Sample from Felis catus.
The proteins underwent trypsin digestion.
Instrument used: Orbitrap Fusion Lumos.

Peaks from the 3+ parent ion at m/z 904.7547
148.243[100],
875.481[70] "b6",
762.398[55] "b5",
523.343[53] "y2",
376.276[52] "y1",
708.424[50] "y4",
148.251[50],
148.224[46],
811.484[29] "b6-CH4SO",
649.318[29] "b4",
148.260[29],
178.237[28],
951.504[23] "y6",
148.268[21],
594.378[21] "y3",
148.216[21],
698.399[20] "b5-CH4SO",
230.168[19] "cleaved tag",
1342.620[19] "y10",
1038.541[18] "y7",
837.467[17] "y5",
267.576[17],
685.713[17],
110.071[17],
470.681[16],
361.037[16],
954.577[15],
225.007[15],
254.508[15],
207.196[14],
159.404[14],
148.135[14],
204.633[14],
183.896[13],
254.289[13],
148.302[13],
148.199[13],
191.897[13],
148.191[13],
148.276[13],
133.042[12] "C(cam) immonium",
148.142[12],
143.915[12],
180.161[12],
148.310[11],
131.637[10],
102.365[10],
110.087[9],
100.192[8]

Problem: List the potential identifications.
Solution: [+229.1629]-GM[+15.9949]SQLITM[+15.9949]SC[+57.0215]GSC[+57.0215]SNENAFK[+229.1629] 99%

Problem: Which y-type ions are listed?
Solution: y1, y2, y3, y4, y5, y6, y7 and y10.

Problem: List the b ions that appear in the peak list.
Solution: b4, b5 and b6.

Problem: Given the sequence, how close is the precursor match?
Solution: By calculation the m/z is 904.7549, which means an error of -0.2 ppm.

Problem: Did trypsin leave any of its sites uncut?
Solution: Missed cleavages: none.